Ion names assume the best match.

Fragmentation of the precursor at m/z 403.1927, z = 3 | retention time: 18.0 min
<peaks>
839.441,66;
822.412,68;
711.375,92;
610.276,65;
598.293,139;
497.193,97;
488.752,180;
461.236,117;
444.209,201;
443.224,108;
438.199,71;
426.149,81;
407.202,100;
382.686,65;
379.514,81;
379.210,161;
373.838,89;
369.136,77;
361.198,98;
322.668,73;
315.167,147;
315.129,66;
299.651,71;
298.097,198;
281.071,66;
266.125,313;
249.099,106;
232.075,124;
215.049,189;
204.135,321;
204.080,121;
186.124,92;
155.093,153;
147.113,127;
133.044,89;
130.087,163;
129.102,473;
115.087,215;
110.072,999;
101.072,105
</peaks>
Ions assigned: 110.072 (imm(H)), 129.102 (y1-H2O), 204.135 (y2), 266.125 (int(HQ)), 444.209 (y4-NH3), 298.097 (int(C(+57.02)H)), 488.752 (y8 2+), 130.087 (y1-NH3), 379.210 (int(HQL)), 315.167 (y3-H2O), 598.293 (y5), 147.113 (y1), 232.075 (b2), 204.080 (a2), 461.236 (y4), 443.224 (y4-H2O), 249.099 (b4 2+), 101.072 (imm(Q)), 497.193 (b4), 186.124 (y2-H2O), 711.375 (y6), 133.044 (imm(C(cam))), 379.514 (y9 3+), 369.136 (b3), 299.651 (y5 2+), 438.199 (b7 2+), 822.412 (y7-NH3), 315.129 (int(QEG)), 839.441 (y7), 610.276 (b5)
Top candidate: AC(+57.02)HQLHQEGK
P(correct): 99%
Other candidates: none
Modified residues: carbamidomethylation on C2
Molecular formula: C49H78N18O16S
Monoisotopic mass: 1206.5564 Da
Matched intensity: 82%
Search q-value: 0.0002
Measured neutral mass: 1206.556 Da
Order not shown by the fragments: none

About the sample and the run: Sampled organism(s): Homo sapiens. Sample details: run type: fraction series; material: kidney cortex biopsy, pooled; fraction: gel slice 16. The digestion used trypsin. The measurements were made on Q Exactive HF.